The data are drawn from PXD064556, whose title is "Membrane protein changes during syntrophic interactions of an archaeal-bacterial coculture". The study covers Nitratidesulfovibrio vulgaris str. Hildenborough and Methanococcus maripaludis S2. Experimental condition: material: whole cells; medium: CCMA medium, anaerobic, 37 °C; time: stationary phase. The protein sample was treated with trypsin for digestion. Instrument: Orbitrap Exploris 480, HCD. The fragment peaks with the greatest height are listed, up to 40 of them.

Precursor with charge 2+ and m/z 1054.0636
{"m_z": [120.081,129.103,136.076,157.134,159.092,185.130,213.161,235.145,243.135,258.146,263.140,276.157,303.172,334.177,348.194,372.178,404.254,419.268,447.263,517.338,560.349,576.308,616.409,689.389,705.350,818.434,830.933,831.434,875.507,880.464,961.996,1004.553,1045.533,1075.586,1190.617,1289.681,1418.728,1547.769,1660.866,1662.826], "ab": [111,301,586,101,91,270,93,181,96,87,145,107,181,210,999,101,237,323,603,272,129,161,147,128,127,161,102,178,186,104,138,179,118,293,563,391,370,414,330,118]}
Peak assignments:
| m/z | ion |
|---|---|
| 129.103 | y1-H2O |
| 136.076 | immonium Y |
| 157.134 | a2 |
| 185.130 | b2 |
| 213.161 | int. VL |
| 235.145 | int. YV-CO |
| 243.135 | int. LE |
| 258.146 | y2-H2O |
| 263.140 | int. YV |
| 276.157 | y2 |
| 334.177 | int. AYV |
| 348.194 | b3 |
| 372.178 | int. LEE |
| 404.254 | y3 |
| 419.268 | a4 |
| 447.263 | b4 |
| 517.338 | y4 |
| 560.349 | b5 |
| 616.409 | y5 |
| 689.389 | b6 |
| 818.434 | b7 |
| 830.933 | y14++ |
| 831.434 | y14++ iso1 |
| 875.507 | y7 |
| 880.464 | y15++ |
| 961.996 | y16++ |
| 1004.553 | y8 |
| 1075.586 | y9 |
| 1190.617 | y10 |
| 1289.681 | y11 |
| 1418.728 | y12 |
| 1547.769 | y13 |
| 1660.866 | y14 |
Match: IAYVLEEVDAEMQVLKEK (confidence 99%)
Modified residues: none
Calculated monoisotopic mass: 2106.0919 Da
Precursor error: +9.9 ppm
Explained intensity: 90%
Residues whose order the peaks leave open: I1-A2, M12-Q13, E17-K18